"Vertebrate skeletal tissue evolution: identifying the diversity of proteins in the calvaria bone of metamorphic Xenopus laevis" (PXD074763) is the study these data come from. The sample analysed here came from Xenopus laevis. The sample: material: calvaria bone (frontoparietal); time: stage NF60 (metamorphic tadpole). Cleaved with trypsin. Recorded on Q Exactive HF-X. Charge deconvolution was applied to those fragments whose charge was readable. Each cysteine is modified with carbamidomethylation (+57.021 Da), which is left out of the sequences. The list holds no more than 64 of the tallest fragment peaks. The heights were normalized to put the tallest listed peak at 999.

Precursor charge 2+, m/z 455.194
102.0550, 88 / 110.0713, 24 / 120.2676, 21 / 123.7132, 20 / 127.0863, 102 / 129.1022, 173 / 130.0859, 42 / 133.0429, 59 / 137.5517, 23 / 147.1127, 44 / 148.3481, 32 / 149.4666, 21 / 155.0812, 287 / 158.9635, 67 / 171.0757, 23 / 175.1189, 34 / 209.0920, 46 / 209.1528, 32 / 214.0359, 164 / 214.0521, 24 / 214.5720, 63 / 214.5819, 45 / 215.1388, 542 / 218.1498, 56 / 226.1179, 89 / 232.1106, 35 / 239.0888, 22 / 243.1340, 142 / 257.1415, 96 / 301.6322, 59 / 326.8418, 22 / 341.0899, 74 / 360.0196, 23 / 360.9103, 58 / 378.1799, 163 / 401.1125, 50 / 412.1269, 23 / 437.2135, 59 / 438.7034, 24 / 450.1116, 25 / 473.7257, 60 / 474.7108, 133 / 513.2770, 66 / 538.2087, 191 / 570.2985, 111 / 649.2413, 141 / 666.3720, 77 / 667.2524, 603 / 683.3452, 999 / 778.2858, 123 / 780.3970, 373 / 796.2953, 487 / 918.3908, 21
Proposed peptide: LEECCAK - confident, 99%
Mods: only the fixed ones | Protein match: Albumin (ALB, P02769) | Precursor neutral mass: 908.373 Da
Annotated peaks:
mz,ion
102.0550,immonium E
129.1022,y1-H2O+
130.0859,y1-NH3+
133.0429,immonium C(cam)
147.1127,y1+
215.1388,a2+
218.1498,y2+
243.1340,b2+
378.1799,y3+
450.1116,int ECC
538.2087,y4+
649.2413,y5-H2O+
667.2524,y5+
778.2858,y6-H2O+
796.2953,y6+